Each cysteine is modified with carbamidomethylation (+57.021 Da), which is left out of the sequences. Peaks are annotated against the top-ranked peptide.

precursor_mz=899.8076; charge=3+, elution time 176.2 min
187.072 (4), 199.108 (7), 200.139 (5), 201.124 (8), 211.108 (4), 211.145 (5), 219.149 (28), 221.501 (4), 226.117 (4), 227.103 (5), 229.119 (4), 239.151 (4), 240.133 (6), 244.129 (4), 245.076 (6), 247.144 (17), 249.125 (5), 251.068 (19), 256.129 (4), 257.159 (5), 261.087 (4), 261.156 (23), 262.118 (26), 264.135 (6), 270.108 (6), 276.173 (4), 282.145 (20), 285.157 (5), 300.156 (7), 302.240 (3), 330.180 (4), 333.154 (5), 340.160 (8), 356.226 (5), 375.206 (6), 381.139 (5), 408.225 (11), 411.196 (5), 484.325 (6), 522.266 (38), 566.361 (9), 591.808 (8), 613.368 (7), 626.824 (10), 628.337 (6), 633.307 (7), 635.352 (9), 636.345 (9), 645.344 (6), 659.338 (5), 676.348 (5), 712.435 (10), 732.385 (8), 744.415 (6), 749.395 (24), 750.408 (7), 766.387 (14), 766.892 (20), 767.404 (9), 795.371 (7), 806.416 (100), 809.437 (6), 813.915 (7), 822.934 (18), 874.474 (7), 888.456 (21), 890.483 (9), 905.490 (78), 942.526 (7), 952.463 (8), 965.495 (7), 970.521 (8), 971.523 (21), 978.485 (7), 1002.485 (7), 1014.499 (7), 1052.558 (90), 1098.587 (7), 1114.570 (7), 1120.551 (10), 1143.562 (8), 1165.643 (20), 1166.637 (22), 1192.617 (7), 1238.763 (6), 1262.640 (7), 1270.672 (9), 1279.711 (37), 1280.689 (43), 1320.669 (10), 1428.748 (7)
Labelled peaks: 187.072 -> internal EG | 199.108 -> internal PT | 201.124 -> internal VE-28 | 211.108 -> internal VE-18 | 219.149 -> internal FV-28 | 227.103 -> internal EP | 229.119 -> internal VE | 239.151 -> b2-18 | 240.133 -> b2-17 | 244.129 -> y2-17 | 247.144 -> internal FV | 257.159 -> b2 | 261.156 -> y2 | 262.118 -> internal FN | 282.145 -> internal PTT-18 | 285.157 -> internal GNL | 300.156 -> internal PTT | 333.154 -> internal AFN | 375.206 -> y6(2+) | 408.225 -> y3 | 484.325 -> b4 | 522.266 -> y4 | 591.808 -> b11-17(2+) | 613.368 -> b5 | 626.824 -> b12-18(2+) | 635.352 -> y5 | 749.395 -> y6 | 766.387 -> b14(2+) | 766.892 -> b14(2+) iso1 | 806.416 -> y7 | 813.915 -> b15-18(2+) | 822.934 -> b15(2+) | 888.456 -> y8-17 | 905.490 -> y8 | 965.495 -> b18-18(2+) | 1052.558 -> y9 | 1098.587 -> b10 | 1165.643 -> y10 | 1166.637 -> y10 iso1 | 1262.640 -> y11-17 | 1270.672 -> b12
Sequence: KQKVEGTEPTTAFNLFVGNLNFNK with an M+1 precursor
Probability: 90%
Competing matches: none close
Theoretical neutral mass: 2695.3970 Da; Protein match: Nucleolin (NCL, P19338); Protein positions: 295-318; Taxon: Homo sapiens; Residues the ladder does not order: K1-Q2, K3-V4, G6-T10, T11-A12, F13-N14, N23-K24

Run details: The sample under study is from Homo sapiens. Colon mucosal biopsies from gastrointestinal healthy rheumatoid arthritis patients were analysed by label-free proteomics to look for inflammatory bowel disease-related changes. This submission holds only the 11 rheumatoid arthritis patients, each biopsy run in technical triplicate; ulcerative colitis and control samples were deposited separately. Experimental condition: material: colon mucosa biopsy; clinical group: rheumatoid arthritis, gastrointestinal healthy; method: label-free LC-MS/MS, Q Exactive Plus, positive DDA. The enzyme used for digestion was trypsin. Dissociation method: HCD.